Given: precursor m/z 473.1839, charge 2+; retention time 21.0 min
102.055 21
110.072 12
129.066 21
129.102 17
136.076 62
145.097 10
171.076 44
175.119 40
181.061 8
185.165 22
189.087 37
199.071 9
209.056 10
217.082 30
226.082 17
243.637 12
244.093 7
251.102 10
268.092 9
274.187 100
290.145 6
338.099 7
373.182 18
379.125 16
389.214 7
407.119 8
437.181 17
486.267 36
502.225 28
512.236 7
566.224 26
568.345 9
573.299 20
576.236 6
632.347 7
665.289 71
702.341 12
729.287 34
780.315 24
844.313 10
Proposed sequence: TDYEM(+15.99)DR
Reliability: 0.99
Mods: oxidation on M5; Elemental formula: C37H56N10O17S; Mass error: -1.4 ppm; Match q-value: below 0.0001; Protein match: Iron-sulfur cluster co-chaperone protein HscB (HSCB, Q8IWL3); Species: Homo sapiens; Precursor neutral mass: 944.353 Da
Peaks accounted for: 102.06 = immonium E | 136.08 = immonium Y | 175.12 = y1 | 189.09 = a2 | 199.07 = b2-H2O | 217.08 = b2 | 290.15 = y2 | 373.18 = y3-CH4SO | 437.18 = y3 | 502.23 = y4-CH4SO | 566.22 = y4 | 665.29 = y5-CH4SO | 729.29 = y5 | 780.32 = y6-CH4SO | 844.31 = y6
Probably mixed in: ENESPDVR/2 at m/z 473.22, with 244.09 = b2 | 274.19 = y2 | 389.21 = y3 | 486.27 = y4 | 573.30 = y5 | 702.34 = y6

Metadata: Sample: Homo sapiens. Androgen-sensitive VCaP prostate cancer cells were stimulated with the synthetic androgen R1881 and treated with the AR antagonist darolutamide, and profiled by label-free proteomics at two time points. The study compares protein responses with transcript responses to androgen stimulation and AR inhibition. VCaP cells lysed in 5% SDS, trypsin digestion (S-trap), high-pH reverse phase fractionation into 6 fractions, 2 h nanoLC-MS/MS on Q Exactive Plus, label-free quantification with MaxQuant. The protease used was trypsin. Instrument = Q Exactive Plus; fragmentation = HCD.